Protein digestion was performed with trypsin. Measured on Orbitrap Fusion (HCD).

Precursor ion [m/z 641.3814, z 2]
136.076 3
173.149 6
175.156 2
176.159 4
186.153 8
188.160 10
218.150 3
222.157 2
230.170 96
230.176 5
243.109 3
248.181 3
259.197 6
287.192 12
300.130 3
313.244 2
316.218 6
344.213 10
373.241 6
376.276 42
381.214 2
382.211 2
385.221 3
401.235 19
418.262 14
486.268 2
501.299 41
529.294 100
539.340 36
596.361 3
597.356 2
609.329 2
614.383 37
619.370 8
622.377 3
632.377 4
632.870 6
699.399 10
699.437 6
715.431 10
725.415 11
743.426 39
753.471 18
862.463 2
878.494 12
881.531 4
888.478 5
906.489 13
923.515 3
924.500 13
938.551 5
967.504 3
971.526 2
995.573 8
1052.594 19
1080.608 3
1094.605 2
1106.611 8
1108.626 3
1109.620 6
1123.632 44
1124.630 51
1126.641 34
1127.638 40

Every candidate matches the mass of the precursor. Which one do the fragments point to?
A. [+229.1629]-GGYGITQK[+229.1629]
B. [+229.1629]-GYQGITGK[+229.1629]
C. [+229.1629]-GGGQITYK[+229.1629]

Option C: [+229.1629]-GGGQITYK[+229.1629]. Matched b and y ions per candidate: 6 for A, 4 for B and 12 for C.

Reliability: 99%
Fragment assignments: 376.276 = y1; 539.340 = y2; 753.471 = y4; 881.531 = y5; 938.551 = y6; 995.573 = y7; 287.192 = b1; 344.213 = b2; 401.235 = b3; 529.294 = b4; 743.426 = b6; 906.489 = b7; 622.377 = y3-H2O; 725.415 = b6-H2O; 888.478 = b7-H2O; 259.197 = a1; 316.218 = a2; 373.241 = a3; 501.299 = a4; 715.431 = a6; 878.494 = a7; 632.377 = p-H2O++; 632.870 = p-NH3++; 243.109 = internal GGQ; 136.076 = imm Y; 230.170 = cleaved tag